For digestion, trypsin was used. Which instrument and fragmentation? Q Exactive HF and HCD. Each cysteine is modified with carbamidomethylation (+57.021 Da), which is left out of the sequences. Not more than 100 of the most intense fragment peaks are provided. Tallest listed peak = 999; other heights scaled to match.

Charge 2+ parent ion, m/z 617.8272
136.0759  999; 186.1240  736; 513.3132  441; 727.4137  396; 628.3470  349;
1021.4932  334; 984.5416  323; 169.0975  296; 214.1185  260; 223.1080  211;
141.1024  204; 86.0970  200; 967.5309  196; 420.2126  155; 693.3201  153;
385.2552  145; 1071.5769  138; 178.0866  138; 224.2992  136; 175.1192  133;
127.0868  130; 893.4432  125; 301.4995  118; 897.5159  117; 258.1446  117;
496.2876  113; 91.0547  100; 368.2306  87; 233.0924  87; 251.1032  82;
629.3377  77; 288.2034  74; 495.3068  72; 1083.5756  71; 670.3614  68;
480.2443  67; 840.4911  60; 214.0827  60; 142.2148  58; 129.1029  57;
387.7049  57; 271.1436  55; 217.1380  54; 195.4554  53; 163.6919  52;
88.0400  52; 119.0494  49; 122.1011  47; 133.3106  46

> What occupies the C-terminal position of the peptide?
The residue is arginine (R).

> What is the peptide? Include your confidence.
1. YSSGLVDQPLR 99%

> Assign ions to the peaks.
{"Imm-L/I": 86.0970, "Imm-D": 88.0400, "Imm-Y": 136.0759, "y1": 175.1192, "a2": 223.1080, "b2-H2O": 233.0924, "b2": 251.1032, "int(SGL)": 258.1446, "y2": 288.2034, "y3-NH3": 368.2306, "y3": 385.2552, "y4-H2O": 495.3068, "y4-NH3": 496.2876, "y4": 513.3132, "y5": 628.3470, "y6": 727.4137, "y7": 840.4911, "y8": 897.5159, "y9-NH3": 967.5309, "y9": 984.5416, "y10": 1071.5769}

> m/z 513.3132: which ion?
Peak at m/z 513.3132, assigned y4: the last 4 residues (QPLR), charge 1+.

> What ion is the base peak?
m/z: 136.0759 | Ion: Imm-Y | Description: the immonium ion of tyrosine

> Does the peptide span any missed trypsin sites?
The peptide contains none.

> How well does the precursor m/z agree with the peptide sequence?
By calculation the m/z is 617.8250, which means an error of +3.6 ppm.